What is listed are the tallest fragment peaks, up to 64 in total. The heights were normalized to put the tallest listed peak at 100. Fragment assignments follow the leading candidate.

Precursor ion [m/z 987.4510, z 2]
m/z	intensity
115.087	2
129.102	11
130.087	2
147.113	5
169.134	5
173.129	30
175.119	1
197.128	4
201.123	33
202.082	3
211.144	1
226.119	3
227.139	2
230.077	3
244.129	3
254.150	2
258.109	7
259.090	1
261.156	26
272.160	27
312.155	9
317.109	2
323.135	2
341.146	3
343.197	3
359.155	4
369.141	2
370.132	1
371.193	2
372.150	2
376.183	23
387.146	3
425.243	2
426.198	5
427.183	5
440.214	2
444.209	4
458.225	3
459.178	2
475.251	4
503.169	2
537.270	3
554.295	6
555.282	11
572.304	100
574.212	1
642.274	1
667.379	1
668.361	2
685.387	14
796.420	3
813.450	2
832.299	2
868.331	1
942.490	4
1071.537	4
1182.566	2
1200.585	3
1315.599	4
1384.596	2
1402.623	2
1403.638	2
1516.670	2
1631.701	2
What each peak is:
y1-H2O: 129.10
y1-NH3: 130.09
y1: 147.11
int(PV-CO): 169.13
a2: 173.13
int(PV): 197.13
b2: 201.12
int(NS): 202.08
int(LP): 211.14
int(DN): 230.08
y2-NH3: 244.13
b3-H2O: 254.15
int(EQ): 258.11
y2: 261.16
b3: 272.16
int(PVD): 312.16
int(DNS): 317.11
b4: 343.20
y3-NH3: 359.16
int(EQL): 371.19
int(AADN): 372.15
y3: 376.18
int(LPVD): 425.24
int(PVDN): 426.20
b5-H2O: 440.21
b5: 458.23
y4: 475.25
y5-H2O: 554.30
y5-NH3: 555.28
y5: 572.30
b7-NH3: 642.27
y6-H2O: 667.38
y6-NH3: 668.36
y6: 685.39
y7-NH3: 796.42
y7: 813.45
y8: 942.49
y9: 1071.54
y10-H2O: 1182.57
y10: 1200.59
y11: 1315.60
b13-H2O: 1384.60
y13: 1516.67
y14: 1631.70
ID: SLAADNSDEEEQLPVDNK
Match confidence: 99%
Runners-up: none close
Modified residues: none | Elemental formula: C80H128N22O36 | Calculated mass: 1972.8862 Da | Observed mass: 1972.887 Da

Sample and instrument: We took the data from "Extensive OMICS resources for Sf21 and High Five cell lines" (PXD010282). Species listed for the study: Spodoptera frugiperda and Trichoplusia ni. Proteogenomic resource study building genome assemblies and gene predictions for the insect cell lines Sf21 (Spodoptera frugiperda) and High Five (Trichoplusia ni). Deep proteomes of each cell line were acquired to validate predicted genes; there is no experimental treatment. The digesting enzyme was trypsin. Charge deconvolution was applied to those fragments whose charge was readable.